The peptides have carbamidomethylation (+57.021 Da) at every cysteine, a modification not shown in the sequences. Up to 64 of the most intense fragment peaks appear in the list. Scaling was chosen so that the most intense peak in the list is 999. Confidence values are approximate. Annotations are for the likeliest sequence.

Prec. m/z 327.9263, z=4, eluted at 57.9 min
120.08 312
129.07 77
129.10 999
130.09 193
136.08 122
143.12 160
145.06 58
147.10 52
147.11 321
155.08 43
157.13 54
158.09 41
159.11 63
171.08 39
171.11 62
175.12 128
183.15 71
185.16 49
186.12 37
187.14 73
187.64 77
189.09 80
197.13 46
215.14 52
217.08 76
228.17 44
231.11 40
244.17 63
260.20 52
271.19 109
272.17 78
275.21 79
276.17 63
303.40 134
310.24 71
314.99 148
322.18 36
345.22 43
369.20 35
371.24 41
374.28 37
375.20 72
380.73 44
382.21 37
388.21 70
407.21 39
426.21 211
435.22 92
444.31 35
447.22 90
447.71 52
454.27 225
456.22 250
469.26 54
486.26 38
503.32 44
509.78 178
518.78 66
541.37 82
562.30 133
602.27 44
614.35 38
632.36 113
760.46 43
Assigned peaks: 147.11 y1 +K, 275.21 y2 +K, 374.28 y3 +V, 187.64 y3++, 503.32 y4 +E, 632.36 y5 +E, 760.46 y6 +K, 380.73 y6++, 454.27 y7++ +F, 518.78 y8++ +E, 562.30 y9++ +S, 375.20 y9+++, 129.07 b2 +AG, 129.10 y1-H2O, 130.09 y1-NH3, 614.35 y5-H2O, 509.78 y8-H2O++, 158.09 a3, 486.26 int. KEEV, 120.08 immonium F
Best candidate: AGGSEFKEEVKK (firm)
PTMs: none
Molecular formula: C57H93N15O20
Monoisotopic mass: 1307.6721 Da
Error: +3.0 ppm
Share of listed intensity explained: 49%
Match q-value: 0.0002
Source protein: Histone H2A (H2afy, A0A2B4SBA0)
Protein positions: 241-252
Protein's organism: Stylophora pistillata
Observed mass: 1307.676 Da
Order taken from the database: A1-G2

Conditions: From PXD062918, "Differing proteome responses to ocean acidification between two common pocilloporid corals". Organism(s): Stylophora pistillata. Sample conditions: material: whole body tissue; treatment: seawater pCO2 ~480 ppm (control); time: 62 days; medium: seawater at 28 C; method: Q Exactive HF, label-free. Enzyme used for proteolysis: trypsin. Fragmentation | HCD.